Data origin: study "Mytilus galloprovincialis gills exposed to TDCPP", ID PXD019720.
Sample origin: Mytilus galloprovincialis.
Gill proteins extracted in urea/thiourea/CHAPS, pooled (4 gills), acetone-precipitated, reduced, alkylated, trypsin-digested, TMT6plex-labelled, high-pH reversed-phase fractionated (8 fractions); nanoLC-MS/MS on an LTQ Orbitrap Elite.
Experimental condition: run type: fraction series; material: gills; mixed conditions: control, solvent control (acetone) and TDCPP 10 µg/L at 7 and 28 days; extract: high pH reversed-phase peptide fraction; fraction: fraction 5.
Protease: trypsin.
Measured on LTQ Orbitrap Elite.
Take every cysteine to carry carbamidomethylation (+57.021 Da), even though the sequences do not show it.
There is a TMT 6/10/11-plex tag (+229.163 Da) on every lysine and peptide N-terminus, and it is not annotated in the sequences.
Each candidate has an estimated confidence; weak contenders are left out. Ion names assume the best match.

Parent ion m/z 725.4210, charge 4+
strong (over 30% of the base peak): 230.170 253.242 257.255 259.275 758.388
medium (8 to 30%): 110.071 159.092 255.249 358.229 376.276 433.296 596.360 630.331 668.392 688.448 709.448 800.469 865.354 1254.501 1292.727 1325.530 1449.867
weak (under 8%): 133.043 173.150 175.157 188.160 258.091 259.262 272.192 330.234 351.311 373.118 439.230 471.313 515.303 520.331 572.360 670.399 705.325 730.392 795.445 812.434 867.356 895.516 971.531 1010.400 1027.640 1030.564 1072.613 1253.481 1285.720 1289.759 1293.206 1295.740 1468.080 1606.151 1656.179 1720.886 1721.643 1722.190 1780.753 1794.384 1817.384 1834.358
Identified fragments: cleaved tag at 230.170, a1 at 330.234, b1 at 358.229, y1 at 376.276, y2 at 433.296, b2 at 471.313, y3 at 520.331, b3 at 572.360, b5 at 800.469, y5 at 812.434, b7 at 1030.564
Assignment: QITIDTEGGLKKDEYSGK
Assignment confidence: very likely
Alternative assignments: none found
PTMs: only the fixed ones
Chemical formula: C117[13C]16H220N26[15N]4O40
Monoisotopic mass: 2897.6521 Da
Explained intensity: 19%
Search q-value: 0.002
Source protein: Vitellogenin domain-containing protein (MGAL_10B068583, A0A8B6DJL7)
Protein's organism: Mytilus galloprovincialis
Stretches of unproven order: I4-D5, T6-E7, G8-D13, E14-Y15
Probable second peptide in the scan: DDGTSCWSDAHIYGK, charge 3, m/z 724.01; its peaks: y3 at 596.360, b5 at 705.325, y4 at 709.448, b6 at 865.354